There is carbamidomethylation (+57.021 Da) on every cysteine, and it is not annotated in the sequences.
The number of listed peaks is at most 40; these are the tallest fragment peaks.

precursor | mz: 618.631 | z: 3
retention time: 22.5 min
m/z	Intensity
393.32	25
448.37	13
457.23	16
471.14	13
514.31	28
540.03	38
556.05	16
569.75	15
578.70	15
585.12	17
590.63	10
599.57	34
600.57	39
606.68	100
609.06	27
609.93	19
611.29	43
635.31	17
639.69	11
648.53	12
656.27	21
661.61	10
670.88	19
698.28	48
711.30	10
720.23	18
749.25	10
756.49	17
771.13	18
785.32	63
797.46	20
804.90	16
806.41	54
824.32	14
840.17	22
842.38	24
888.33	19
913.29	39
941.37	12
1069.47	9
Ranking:
- IETAVAADAVQSSAM(+15.99)M(+15.99)AR: very strong, 99%
Molecular formula: C74H128N22O29S2; Monoisotopic mass: 1852.8659 Da; Backbone bonds with an ion: 12 of 17; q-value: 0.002; Species: Lactiplantibacillus plantarum; Observed mass: 1852.871 Da
Labelled peaks: 393.32 y(3) or y(7)(2+), 457.23 y(8)(2+), 471.14 b(10)(2+), 514.31 b(5), 540.03 y(4), 569.75 b(12)-H2O(2+), 578.70 b(12)(2+), 585.12 b(6), 599.57 y(11)(2+), 611.29 y(5), 635.31 y(12)(2+), 656.27 b(7), 670.88 y(13)(2+), 698.28 y(6), 720.23 y(14)(2+), 785.32 y(7), 804.90 b(16)(2+), 806.41 y(16)(2+), 842.38 b(9), 913.29 y(8), 941.37 b(10), 1069.47 b(11)

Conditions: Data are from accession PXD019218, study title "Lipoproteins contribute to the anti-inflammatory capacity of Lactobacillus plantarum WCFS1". The sample comes from Lactiplantibacillus plantarum WCFS1. Peptides were produced with trypsin as the protease. Spectra were acquired by CID fragmentation; the instrument was LTQ Orbitrap. Low-resolution MS/MS; allow 0.5 m/z on fragment masses.